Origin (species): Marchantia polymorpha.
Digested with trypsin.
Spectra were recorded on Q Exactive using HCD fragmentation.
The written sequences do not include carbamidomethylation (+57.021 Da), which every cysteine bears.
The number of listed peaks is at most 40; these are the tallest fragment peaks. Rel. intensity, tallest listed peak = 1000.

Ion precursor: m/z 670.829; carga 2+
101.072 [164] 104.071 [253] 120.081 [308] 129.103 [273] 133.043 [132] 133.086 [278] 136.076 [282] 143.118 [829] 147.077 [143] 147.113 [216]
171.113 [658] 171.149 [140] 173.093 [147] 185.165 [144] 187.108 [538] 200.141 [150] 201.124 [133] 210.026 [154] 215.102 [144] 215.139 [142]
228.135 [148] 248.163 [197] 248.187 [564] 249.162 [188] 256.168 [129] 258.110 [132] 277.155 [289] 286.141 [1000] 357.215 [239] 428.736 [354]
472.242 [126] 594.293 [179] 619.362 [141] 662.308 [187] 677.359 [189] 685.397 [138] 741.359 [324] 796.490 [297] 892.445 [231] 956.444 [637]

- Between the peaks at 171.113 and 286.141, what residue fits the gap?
  Between the peaks lies a gap of 115.028, matching aspartate (D), for which the residue mass is 115.027.

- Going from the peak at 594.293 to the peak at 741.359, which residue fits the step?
  The spacing of 147.066 matches phenylalanine (F), whose residue mass is 147.068.

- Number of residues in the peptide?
  Its length is 13 residues.

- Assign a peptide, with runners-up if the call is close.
  GIDVSQFGM[Oxidation]AATK (99%)

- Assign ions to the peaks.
  y1 147.113
y2 248.163
y6 594.293
y7 741.359
y9 956.444
b2 171.113
b3 286.141
b5 472.242
y1-H2O 129.103
y7-CH4SO 677.359
a2 143.118
p-NH3++ 662.308
int. AT 173.093
int. VS 187.108
int. DV 215.102
immonium Q 101.072
immonium F 120.081